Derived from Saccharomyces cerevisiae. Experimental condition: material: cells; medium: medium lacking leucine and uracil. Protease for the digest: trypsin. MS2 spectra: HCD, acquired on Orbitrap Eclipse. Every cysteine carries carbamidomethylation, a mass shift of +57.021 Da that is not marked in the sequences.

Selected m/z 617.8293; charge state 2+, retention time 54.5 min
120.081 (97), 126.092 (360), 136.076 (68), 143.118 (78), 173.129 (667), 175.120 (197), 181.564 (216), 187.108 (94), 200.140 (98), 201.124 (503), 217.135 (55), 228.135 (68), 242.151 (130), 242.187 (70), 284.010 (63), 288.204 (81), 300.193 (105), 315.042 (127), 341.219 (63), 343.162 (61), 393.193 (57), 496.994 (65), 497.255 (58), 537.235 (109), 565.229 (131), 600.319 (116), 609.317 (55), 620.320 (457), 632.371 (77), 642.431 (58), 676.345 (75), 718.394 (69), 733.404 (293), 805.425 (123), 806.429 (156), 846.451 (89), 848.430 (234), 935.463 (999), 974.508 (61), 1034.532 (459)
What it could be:
1. SLVSDIGK[+42.0106]SMR (confident)
Calculated mass: 1233.6387 Da | Precursor mass error: +4.3 ppm | Backbone bonds with an ion: 7 of 10 | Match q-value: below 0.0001 | Organism: Saccharomyces cerevisiae | Measured neutral mass: 1233.644 Da | Residues the ladder does not order: S1-L2, G7-K8, S9-M10
Assigned peaks: y1 175.120, y3 393.193, y5 620.320, y6 733.404, y7 848.430, y8 935.463, y9 1034.532, b2 201.124, b3 300.193, a2 173.129, parent-NH3^2 609.317, int(VS) 187.108, int(GK[+42.0106]-CO) 200.140, int(GK[+42.0106]) 228.135, int(IGK[+42.0106]) 341.219, immonium K(ac)-NH3 126.092, immonium K(ac) 143.118